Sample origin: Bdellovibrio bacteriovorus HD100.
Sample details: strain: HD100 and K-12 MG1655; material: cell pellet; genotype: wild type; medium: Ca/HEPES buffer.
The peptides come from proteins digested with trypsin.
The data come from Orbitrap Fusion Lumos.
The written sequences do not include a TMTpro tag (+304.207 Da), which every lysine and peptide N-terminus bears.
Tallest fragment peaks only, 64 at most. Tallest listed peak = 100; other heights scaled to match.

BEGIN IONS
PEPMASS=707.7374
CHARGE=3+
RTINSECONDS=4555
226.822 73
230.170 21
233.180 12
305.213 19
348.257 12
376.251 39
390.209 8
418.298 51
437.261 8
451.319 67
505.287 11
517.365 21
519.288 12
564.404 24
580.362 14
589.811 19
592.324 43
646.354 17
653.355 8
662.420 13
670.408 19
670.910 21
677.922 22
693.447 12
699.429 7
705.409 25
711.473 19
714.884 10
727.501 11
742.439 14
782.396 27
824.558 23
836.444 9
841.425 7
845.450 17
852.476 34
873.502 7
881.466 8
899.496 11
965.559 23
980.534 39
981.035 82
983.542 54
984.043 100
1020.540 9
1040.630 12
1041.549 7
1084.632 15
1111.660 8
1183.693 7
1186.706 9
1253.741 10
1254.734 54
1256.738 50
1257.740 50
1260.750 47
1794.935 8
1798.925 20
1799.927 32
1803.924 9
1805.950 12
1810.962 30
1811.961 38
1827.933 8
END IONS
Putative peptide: AYNEVRPFFIEK (99%)
Mods: only the fixed ones
Chemical formula: C88[13C]14H155N19[15N]4O25
Theoretical neutral mass: 2120.1916 Da
Explained intensity: 19%
Bond coverage: 8 of 11
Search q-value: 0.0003
Source protein: Phosphatidate phosphatase APP1 catalytic domain-containing protein (Bd1034, Q6MP33)
Taxon: Bdellovibrio bacteriovorus
Matched peaks: 451.319 -> y1; 376.251 -> b1; 782.396 -> b4; 670.910 -> y8(2+) isotope; 670.408 -> y8(2+); 305.213 -> tag ion; 1084.632 -> y6; 580.362 -> y2; 348.257 -> a1; 693.447 -> y3; 519.288 -> b6(2+); 714.884 -> b9(2+); 1020.540 -> b6-NH3; 653.355 -> b3; 881.466 -> b5
Another precursor seems to contribute: ATDLFLK, charge 2, m/z 708.44; its peaks: 564.404 -> y2; 592.324 -> b3; 705.409 -> b4; 711.473 -> y3; 824.558 -> y4; 852.476 -> b5; 965.559 -> b6; 1040.630 -> y6